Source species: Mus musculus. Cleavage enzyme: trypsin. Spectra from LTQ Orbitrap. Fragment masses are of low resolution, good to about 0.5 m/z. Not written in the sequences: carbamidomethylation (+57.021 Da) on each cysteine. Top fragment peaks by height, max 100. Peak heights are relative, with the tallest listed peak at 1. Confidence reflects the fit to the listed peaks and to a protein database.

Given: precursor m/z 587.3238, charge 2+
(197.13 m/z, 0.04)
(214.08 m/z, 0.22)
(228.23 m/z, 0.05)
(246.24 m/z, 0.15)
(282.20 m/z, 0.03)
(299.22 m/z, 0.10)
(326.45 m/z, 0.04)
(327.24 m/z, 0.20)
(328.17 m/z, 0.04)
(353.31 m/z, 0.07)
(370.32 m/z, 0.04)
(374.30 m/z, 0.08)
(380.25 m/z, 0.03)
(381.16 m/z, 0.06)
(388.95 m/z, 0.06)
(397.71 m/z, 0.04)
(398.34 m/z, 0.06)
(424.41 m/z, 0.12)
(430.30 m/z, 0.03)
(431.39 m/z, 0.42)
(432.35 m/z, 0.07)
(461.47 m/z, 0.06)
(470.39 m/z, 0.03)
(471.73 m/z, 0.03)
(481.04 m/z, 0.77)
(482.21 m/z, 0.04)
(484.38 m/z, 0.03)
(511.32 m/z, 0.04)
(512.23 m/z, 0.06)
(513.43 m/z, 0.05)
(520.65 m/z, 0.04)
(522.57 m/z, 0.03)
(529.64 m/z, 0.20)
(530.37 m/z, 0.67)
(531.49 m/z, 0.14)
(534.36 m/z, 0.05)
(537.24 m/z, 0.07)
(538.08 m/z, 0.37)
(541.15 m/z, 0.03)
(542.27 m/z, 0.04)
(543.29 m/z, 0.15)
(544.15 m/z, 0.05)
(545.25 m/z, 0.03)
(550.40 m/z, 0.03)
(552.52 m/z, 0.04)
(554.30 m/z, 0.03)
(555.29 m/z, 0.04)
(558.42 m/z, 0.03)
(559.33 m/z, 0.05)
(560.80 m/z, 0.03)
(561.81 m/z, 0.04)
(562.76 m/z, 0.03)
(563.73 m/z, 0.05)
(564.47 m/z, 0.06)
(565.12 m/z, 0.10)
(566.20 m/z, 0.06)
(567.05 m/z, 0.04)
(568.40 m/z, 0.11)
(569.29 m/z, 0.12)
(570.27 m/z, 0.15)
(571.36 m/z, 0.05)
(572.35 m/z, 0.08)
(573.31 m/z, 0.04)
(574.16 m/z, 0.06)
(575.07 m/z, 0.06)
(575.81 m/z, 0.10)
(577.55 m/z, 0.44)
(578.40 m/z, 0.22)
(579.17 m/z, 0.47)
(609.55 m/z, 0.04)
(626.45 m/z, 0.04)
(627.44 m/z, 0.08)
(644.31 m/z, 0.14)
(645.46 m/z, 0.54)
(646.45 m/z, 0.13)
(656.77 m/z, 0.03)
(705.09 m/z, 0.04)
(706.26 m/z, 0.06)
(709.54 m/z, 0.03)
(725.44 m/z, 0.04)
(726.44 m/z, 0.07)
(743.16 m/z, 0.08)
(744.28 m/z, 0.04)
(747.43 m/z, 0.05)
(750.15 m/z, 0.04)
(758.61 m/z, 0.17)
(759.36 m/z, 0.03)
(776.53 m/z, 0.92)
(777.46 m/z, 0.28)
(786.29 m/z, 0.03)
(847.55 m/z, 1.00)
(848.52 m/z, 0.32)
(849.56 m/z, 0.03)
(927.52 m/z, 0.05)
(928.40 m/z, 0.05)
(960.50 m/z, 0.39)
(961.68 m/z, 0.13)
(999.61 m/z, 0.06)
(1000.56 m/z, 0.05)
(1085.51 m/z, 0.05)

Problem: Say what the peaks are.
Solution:
197.13 → b2-NH3
214.08 → b2
228.23 → y2-H2O
246.24 → y2
299.22 → a3
327.24 → b3
370.32 → a4
374.30 → y3
398.34 → b4
424.41 → y8++
431.39 → y4
432.35 → y4 13C
481.04 → y9++
511.32 → b5-H2O
530.37 → y5
531.49 → y5 13C
538.08 → y10++
626.45 → b6-H2O
627.44 → y6-H2O or b6-NH3
644.31 → b6
645.46 → y6
646.45 → y6 13C
725.44 → b7-H2O
726.44 → b7-NH3
776.53 → y7
777.46 → y7 13C
847.55 → y8
848.52 → y8 13C
960.50 → y9
961.68 → y9 13C
999.61 → b10

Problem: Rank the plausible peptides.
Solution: VNLAMDVGKAR
Conf.: 0.99

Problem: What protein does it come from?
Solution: Pyruvate kinase PKM (Pkm, P52480), residues 490 to 500.

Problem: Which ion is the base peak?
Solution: The peak at m/z 847.55 comes from y8, that is, the last 8 residues (AMDVGKAR), charge 1+.